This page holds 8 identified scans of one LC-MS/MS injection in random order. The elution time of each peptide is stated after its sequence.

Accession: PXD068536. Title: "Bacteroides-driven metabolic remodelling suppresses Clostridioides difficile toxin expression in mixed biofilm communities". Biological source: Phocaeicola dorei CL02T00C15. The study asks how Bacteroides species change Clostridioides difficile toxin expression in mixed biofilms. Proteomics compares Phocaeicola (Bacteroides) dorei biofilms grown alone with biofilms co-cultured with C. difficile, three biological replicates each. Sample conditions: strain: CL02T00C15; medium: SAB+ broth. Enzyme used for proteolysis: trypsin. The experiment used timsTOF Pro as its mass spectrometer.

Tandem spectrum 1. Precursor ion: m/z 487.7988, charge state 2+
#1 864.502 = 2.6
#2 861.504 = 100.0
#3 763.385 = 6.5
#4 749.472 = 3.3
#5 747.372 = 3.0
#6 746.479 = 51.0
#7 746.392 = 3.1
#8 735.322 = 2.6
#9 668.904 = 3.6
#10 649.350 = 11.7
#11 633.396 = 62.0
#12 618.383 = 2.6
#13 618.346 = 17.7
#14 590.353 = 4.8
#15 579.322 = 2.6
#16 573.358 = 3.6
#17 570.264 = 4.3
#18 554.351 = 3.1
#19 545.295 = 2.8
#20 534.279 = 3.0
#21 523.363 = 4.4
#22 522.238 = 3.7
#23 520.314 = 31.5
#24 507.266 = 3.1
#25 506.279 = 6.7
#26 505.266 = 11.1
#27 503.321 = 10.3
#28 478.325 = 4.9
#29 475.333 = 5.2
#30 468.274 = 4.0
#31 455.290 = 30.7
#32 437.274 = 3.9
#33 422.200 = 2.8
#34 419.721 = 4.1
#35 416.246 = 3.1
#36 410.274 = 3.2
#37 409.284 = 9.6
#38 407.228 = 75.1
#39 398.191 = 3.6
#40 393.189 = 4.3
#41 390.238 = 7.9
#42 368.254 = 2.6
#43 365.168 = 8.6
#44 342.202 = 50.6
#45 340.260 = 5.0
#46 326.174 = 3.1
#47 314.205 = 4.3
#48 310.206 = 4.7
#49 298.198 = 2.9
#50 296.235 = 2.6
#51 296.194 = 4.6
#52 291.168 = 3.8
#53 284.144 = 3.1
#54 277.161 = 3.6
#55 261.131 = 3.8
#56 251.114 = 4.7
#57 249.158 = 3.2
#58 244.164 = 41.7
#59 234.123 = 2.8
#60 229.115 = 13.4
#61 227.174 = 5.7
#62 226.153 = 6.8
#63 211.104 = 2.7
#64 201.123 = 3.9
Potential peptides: {"IDIILYPK": "99%"}
Labelled peaks:
* 201.123 = a2
* 211.104 = b2-H2O
* 226.153 = y2-H2O
* 227.174 = int. II
* 229.115 = b2
* 244.164 = y2
* 314.205 = a3
* 340.260 = int. IIL
* 342.202 = b3
* 390.238 = int. ILY
* 407.228 = y3
* 437.274 = b4-H2O
* 455.290 = b4
* 503.321 = int. IILY
* 520.314 = y4
* 633.396 = y5
* 746.479 = y6
* 861.504 = y7
RT: 45.4 min

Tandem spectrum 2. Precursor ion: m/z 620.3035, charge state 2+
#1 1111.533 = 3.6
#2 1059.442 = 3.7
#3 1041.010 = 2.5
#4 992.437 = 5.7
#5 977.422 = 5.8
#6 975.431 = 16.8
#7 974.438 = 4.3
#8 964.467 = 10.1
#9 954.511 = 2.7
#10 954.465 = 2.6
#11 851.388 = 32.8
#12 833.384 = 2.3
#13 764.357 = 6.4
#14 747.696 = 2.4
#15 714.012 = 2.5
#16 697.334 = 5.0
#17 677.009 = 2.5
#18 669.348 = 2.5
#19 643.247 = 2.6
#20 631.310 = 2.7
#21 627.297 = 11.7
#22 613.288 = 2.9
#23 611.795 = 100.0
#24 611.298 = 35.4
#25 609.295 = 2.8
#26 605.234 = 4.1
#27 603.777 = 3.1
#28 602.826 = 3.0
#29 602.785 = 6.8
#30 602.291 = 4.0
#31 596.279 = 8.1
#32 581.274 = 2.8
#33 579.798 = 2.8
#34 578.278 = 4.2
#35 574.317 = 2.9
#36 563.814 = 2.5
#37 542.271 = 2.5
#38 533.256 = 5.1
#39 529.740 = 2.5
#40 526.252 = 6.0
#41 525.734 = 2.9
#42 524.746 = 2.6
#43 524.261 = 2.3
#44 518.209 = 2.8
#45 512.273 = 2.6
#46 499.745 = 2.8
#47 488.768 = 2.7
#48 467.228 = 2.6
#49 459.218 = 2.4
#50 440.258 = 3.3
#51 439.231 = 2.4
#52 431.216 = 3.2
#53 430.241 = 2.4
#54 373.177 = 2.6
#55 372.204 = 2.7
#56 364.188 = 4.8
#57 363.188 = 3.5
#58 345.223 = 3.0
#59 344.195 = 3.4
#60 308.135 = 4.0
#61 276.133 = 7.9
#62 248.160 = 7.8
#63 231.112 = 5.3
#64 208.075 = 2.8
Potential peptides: {"QFISHTYDTK": "99%"}
Labelled peaks:
* 248.160 = y2
* 276.133 = b2
* 363.188 = y3
* 439.231 = int. ISHT
* 459.218 = b4-NH3
* 526.252 = y4
* 596.279 = b5-NH3
* 609.295 = y5-H2O
* 611.298 = precursor-H2O(2+)
* 611.795 = precursor-NH3(2+)
* 627.297 = y5
* 697.334 = b6-NH3
* 764.357 = y6
* 833.384 = y7-H2O
* 851.388 = y7
* 964.467 = y8
* 974.438 = b8-H2O
* 975.431 = b8-NH3
* 992.437 = b8
* 1111.533 = y9
RT: 24.7 min

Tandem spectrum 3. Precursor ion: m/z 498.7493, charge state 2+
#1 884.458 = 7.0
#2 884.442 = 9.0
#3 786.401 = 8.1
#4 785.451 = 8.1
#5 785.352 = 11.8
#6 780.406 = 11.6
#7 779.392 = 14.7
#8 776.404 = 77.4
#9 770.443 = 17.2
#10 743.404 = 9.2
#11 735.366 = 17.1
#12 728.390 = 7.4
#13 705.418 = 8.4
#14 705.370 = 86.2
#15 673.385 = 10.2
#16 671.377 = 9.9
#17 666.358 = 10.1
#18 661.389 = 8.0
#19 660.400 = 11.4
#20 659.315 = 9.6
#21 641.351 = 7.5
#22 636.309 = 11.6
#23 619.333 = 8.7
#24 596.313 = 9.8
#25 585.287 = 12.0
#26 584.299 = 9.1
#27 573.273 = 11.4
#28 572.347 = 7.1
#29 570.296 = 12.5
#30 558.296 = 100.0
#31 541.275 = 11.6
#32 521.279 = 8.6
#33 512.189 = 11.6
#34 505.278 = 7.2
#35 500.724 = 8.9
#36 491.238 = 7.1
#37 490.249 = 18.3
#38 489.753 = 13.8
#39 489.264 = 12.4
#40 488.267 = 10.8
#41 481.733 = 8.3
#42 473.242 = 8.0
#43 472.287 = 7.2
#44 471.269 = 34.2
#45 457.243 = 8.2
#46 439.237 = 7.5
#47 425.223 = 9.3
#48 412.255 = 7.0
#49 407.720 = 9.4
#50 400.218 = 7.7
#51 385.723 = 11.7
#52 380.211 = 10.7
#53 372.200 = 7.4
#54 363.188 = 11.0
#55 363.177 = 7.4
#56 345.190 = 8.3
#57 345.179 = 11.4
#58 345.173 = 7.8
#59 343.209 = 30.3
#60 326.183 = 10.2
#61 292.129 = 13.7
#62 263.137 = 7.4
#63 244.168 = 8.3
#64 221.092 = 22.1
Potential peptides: {"GYAFSQPAR": "99%"}
Labelled peaks:
* 221.092 = b2
* 292.129 = b3
* 326.183 = y3-NH3
* 343.209 = y3
* 471.269 = y4
* 541.275 = y5-NH3
* 558.296 = y5
* 705.370 = y6
* 776.404 = y7
RT: 29.1 min

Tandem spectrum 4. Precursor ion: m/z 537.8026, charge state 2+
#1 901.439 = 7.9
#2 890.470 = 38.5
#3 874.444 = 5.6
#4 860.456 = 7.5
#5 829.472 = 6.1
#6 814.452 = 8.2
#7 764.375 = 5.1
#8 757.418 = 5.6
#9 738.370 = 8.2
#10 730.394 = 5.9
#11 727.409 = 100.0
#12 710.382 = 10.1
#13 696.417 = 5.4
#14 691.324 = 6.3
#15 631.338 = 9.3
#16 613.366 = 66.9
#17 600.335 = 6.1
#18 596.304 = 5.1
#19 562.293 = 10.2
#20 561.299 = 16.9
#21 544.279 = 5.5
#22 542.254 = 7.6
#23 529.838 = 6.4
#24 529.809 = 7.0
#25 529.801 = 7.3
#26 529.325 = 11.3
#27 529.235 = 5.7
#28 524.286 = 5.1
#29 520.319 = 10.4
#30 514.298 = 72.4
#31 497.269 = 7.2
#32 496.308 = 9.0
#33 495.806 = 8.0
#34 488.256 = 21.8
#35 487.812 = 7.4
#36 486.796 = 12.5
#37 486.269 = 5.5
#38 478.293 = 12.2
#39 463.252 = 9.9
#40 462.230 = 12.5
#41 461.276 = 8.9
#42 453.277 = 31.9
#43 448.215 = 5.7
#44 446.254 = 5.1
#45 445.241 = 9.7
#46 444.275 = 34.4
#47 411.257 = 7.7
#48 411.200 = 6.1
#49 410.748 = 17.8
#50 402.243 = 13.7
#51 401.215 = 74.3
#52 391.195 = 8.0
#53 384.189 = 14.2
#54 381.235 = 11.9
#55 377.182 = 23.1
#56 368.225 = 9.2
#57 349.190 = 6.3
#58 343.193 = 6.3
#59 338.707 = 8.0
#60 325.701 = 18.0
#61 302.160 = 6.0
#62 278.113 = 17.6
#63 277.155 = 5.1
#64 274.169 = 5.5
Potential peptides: {"ALYNVIPER": "99%"}
Labelled peaks:
* 277.155 = int. LY
* 278.113 = int. YN
* 377.182 = int. YNV
* 384.189 = y3-NH3
* 391.195 = int. LYN
* 401.215 = y3
* 462.230 = b4
* 497.269 = y4-NH3
* 514.298 = y4
* 544.279 = b5-NH3
* 561.299 = b5
* 613.366 = y5
* 710.382 = y6-NH3
* 727.409 = y6
* 890.470 = y7
RT: 39.1 min

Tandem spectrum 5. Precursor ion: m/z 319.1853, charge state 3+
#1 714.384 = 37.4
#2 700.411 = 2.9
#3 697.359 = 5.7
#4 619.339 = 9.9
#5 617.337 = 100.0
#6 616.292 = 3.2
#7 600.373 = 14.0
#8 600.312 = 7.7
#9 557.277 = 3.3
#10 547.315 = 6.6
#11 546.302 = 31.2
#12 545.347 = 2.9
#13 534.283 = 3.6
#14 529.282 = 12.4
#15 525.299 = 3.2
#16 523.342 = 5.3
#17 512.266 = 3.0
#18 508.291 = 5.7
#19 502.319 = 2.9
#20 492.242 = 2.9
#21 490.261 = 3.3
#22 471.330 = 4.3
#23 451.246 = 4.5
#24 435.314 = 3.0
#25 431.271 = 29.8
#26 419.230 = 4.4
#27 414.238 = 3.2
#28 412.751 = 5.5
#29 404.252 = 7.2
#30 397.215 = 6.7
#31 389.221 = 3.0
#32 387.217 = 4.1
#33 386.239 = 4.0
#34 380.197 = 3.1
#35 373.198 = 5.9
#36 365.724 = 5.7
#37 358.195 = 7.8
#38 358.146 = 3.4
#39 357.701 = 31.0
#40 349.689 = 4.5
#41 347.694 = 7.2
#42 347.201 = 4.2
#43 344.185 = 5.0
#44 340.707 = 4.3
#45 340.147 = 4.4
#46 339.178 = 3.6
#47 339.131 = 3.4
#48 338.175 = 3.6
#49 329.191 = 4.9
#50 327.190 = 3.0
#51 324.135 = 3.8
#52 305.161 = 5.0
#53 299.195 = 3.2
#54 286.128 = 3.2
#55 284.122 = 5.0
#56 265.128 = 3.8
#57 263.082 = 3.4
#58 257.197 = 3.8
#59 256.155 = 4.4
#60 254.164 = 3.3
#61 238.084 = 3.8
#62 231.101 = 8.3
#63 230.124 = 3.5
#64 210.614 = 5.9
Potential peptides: {"IGAPADQKR": "90%"}
Labelled peaks:
* 284.122 = int. PAD
* 357.701 = y6(2+)
* 414.238 = y3-NH3
* 431.271 = y3
* 529.282 = y4-NH3
* 546.302 = y4
* 600.312 = y5-NH3
* 617.337 = y5
* 697.359 = y6-NH3
* 714.384 = y6
RT: 16.5 min

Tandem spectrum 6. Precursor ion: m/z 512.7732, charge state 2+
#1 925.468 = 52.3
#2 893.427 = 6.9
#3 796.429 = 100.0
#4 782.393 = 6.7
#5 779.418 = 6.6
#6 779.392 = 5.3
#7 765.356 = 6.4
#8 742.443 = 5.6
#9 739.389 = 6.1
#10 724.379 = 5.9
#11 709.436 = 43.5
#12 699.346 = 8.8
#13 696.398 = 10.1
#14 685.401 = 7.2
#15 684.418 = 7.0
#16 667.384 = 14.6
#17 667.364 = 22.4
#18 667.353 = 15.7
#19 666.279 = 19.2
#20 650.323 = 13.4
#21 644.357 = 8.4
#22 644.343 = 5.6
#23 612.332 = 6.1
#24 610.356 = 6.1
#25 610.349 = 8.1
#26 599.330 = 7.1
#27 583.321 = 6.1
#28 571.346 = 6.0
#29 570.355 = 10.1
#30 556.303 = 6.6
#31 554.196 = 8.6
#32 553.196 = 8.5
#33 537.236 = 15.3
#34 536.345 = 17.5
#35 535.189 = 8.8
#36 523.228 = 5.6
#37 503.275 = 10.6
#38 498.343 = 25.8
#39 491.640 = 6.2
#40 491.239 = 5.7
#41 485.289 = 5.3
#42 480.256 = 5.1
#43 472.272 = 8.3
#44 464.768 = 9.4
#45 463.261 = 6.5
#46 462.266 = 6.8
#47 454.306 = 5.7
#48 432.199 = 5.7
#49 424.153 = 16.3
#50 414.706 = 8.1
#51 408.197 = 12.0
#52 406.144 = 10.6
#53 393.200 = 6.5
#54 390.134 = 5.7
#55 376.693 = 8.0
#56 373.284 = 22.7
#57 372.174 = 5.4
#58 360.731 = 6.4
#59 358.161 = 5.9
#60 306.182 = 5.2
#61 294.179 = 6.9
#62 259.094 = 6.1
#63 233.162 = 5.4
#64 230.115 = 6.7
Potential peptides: {"VEEMYLIK": "99%"}
Labelled peaks:
* 358.161 = b3
* 373.284 = y3
* 390.134 = int. EEM
* 406.144 = int. EMY-H2O
* 408.197 = int. MYL
* 424.153 = int. EMY
* 536.345 = y4
* 537.236 = int. EMYL
* 553.196 = int. EEMY
* 667.384 = y5
* 765.356 = b6
* 779.392 = y6-NH3
* 796.429 = y6
* 925.468 = y7
RT: 39.5 min

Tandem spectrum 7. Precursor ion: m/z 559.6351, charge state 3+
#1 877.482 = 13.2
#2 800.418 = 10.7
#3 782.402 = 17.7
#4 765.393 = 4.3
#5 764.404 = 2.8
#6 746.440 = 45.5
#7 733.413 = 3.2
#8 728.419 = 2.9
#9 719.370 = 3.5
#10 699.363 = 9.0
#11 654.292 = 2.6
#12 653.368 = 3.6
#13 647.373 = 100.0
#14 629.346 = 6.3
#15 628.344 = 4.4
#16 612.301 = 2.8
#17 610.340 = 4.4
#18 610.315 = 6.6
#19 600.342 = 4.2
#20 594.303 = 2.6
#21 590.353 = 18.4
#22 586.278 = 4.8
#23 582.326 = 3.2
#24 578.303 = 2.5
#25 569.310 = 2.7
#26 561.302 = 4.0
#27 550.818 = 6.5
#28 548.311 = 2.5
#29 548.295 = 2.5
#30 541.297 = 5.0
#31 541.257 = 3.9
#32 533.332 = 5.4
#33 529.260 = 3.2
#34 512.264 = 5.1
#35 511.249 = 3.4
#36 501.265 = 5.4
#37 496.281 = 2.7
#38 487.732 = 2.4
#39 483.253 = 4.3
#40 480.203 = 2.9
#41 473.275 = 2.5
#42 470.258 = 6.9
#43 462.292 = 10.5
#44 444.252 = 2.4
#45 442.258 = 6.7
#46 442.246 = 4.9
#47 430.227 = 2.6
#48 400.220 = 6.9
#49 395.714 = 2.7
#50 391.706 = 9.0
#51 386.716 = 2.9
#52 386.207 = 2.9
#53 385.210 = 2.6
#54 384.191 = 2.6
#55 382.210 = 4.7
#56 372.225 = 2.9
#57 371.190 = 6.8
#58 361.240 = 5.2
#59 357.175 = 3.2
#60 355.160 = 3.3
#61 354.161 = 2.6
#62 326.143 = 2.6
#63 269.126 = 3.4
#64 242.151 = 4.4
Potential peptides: {"LQEVASATMVGGATLTK": "99%"}
Labelled peaks:
* 242.151 = b2
* 354.161 = b3-NH3
* 357.175 = int. QEV
* 361.240 = y3
* 371.190 = b3
* 462.292 = y4
* 470.258 = b4
* 533.332 = y5
* 541.297 = b5
* 590.353 = y6
* 610.315 = b6-H2O
* 647.373 = y7
* 699.363 = b7
* 728.419 = y8-H2O
* 746.440 = y8
* 782.402 = y16(2+)
* 800.418 = b8
* 877.482 = y9
RT: 38.5 min

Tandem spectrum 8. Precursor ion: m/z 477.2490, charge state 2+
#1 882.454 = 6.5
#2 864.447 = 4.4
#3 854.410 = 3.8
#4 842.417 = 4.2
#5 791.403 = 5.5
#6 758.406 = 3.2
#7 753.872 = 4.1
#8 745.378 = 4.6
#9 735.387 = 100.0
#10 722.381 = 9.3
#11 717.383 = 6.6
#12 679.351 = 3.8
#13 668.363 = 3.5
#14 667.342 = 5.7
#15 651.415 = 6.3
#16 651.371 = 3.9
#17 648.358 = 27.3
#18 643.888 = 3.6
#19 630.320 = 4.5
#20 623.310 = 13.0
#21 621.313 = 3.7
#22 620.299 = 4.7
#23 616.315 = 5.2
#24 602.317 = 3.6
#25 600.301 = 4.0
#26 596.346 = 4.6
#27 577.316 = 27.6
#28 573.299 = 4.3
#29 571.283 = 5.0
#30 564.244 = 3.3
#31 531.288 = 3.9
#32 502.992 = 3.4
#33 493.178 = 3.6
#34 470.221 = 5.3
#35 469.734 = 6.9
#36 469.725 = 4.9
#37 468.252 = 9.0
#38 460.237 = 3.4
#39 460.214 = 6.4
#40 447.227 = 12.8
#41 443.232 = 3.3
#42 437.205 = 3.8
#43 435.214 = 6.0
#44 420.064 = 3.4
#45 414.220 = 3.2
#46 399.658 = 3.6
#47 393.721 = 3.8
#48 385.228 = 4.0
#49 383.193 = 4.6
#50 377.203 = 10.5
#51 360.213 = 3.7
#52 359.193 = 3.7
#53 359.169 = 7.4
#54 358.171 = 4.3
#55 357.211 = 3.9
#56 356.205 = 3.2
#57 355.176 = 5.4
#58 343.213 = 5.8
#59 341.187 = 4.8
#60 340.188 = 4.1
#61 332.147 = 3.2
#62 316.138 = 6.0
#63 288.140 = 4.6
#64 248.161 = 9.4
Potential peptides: {"AFSAVTETK": "99%"}
Labelled peaks:
* 248.161 = y2
* 332.147 = int. TET
* 359.169 = b4-H2O
* 359.193 = y3-H2O
* 377.203 = y3
* 460.237 = y4-H2O
* 468.252 = precursor-H2O(2+)
* 577.316 = y5
* 648.358 = y6
* 717.383 = y7-H2O
* 735.387 = y7
* 864.447 = y8-H2O
* 882.454 = y8
RT: 25.8 min